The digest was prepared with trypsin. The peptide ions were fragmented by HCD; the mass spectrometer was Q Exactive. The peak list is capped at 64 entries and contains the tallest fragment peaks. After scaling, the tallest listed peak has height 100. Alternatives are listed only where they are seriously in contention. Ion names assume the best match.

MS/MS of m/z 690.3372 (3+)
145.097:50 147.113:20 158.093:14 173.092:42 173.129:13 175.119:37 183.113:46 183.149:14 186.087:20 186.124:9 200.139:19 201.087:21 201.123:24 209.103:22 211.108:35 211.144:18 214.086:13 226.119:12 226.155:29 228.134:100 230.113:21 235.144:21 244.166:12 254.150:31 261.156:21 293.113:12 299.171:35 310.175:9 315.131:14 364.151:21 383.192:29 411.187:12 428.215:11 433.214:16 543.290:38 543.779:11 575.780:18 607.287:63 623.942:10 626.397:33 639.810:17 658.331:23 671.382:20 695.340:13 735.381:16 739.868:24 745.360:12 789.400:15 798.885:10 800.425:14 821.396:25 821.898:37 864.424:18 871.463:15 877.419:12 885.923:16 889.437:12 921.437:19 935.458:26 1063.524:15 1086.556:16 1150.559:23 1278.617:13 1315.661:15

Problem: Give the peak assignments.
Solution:
158.093  y1-NH3
173.092  internal AE-CO
173.129  internal VT-CO
175.119  y1
183.113  internal VT-H2O
186.087  internal NA
200.139  a2
201.087  internal AE
201.123  internal VT
211.108  b2-NH3
226.155  internal KP
228.134  b2
230.113  internal TQ
293.113  internal EY
299.171  b3
315.131  internal NAE
364.151  internal AEY
411.187  b4-NH3
428.215  b4
543.290  y5-CH4SO
543.779  y10-CH4SO^2+
575.780  y10^2+
607.287  y5
639.810  y11^2+
671.382  y6-CH4SO
735.381  y6
739.868  y13^2+
789.400  y14-CH4SO^2+
800.425  y7-CH4SO
821.396  y14^2+
821.898  y14^2+ isotope
864.424  y7
871.463  y8-CH4SO
885.923  y15^2+
889.437  y16-CH4SO^2+
921.437  y16^2+
935.458  y8
1063.524  y9
1086.556  y10-CH4SO
1150.559  y10
1278.617  y11
1315.661  y12-CH4SO

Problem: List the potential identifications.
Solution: LNAEYVTQSQAEKPSM[Oxidation]TR (99%)

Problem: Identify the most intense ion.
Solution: mz=228.134; ion=b2; description=the first 2 residues (LN), charge 1+